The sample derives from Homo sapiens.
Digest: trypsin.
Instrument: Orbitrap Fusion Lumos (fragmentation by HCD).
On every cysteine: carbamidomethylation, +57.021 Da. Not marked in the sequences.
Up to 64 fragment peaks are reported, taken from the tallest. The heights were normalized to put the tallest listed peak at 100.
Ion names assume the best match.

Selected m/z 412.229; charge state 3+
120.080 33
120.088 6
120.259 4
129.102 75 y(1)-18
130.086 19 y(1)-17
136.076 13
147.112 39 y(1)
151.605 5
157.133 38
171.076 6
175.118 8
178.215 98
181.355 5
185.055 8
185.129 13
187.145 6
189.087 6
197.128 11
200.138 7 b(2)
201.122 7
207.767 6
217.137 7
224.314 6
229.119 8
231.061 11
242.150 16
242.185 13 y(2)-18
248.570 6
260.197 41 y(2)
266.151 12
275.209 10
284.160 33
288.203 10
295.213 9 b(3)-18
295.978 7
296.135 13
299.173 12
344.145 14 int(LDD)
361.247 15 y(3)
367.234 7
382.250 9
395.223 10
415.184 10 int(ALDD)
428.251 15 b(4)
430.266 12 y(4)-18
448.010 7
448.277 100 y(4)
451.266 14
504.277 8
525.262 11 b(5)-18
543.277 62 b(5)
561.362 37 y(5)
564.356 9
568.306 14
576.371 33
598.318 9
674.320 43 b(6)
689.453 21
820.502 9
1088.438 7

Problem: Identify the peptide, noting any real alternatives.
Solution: KALDDMISTLK [99%]

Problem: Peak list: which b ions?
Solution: b2, b4, b5 and b6.

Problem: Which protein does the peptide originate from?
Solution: T-complex protein 1 subunit gamma (CCT3, P49368), residues 128 to 138.